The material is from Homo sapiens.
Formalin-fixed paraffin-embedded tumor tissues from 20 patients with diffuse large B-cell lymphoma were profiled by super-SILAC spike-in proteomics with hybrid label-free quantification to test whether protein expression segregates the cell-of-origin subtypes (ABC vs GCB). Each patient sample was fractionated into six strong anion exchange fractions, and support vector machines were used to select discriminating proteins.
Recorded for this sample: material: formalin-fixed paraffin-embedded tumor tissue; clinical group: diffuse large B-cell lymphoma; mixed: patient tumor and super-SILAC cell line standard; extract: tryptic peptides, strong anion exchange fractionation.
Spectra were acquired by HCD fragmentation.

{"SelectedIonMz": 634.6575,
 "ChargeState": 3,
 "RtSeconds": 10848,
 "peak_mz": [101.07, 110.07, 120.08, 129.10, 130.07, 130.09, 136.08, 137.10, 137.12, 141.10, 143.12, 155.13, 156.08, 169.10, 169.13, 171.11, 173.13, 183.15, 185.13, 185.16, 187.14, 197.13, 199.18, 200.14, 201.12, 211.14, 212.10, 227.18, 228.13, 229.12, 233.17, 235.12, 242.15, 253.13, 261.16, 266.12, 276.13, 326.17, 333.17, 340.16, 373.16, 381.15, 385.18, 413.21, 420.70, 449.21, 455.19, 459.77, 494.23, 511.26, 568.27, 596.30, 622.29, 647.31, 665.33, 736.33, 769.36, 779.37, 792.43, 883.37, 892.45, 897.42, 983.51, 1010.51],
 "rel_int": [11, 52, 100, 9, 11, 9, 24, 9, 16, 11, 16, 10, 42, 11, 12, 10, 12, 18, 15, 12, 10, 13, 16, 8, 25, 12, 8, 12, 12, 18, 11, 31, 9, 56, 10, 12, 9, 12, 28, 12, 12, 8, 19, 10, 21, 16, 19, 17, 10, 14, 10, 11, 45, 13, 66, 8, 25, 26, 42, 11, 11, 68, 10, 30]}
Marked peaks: {"imm(F)": 120.08, "b8": 897.42, "y6": 665.33, "y2": 253.13, "imm(H)": 110.07, "b5": 622.29, "y1": 156.08, "y2-18": 235.12, "b9": 1010.51, "y6^2": 333.17, "y7": 779.37, "DL-28 internal": 201.12, "b6": 769.36, "b7^2": 420.70, "b6^2": 385.18, "y4": 455.19, "PL-28 internal": 183.15, "DL internal": 229.12, "b8^2": 449.21, "GL-28 internal": 143.12, "LL-28 internal": 199.18, "y6-18": 647.31, "PLD internal": 326.17, "PL internal": 211.14, "y3": 340.16, "LN internal": 228.13, "b2": 266.12, "LL internal": 227.18, "y8": 892.45, "imm(Q)": 101.07, "y5": 568.27, "b4": 494.23, "PLDS internal": 413.21, "GL internal": 171.11, "LQ internal": 242.15, "QF internal": 276.13, "b3": 381.15, "NP internal": 212.10, "LN-28 internal": 200.14}
Ranking:
1. HQDLQFAGLLNPLDSPH: very high, 99%
Monoisotopic mass: 1900.9432 Da
Bond coverage: 15 of 16
Measured neutral mass: 1900.951 Da
Order taken from the database: H1-Q2